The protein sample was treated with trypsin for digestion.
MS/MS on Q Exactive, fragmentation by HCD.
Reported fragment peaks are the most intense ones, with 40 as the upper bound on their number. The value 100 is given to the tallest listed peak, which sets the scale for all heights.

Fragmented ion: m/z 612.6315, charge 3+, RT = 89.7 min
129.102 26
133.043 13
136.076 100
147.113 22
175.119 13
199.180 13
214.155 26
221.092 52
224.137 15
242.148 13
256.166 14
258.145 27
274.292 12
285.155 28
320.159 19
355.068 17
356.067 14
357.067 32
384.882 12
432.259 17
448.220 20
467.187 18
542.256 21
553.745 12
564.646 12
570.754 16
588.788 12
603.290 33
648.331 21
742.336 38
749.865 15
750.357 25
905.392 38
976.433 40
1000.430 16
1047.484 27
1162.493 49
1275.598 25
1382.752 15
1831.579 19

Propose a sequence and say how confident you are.
YGVQLIDAAYEAHEEK (confidence 0.99)

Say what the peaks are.
y1 = 147.113 | y4 = 542.256 | y6 = 742.336 | y7 = 905.392 | y8 = 976.433 | y9 = 1047.484 | y10 = 1162.493 | y11 = 1275.598 | b2 = 221.092 | b3 = 320.159 | b4 = 448.220 | y1-H2O = 129.102 | y2-H2O = 258.145 | y13-H2O^2 = 749.865 | y13-NH3^2 = 750.357 | internal-QL-CO = 214.155 | internal-QL = 242.148 | internal-GVQ = 285.155 | internal-EAHE = 467.187 | Imm-Y = 136.076

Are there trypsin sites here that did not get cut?
No site was missed.

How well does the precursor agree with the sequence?
The computed m/z is 612.6319; the error is therefore -0.6 ppm.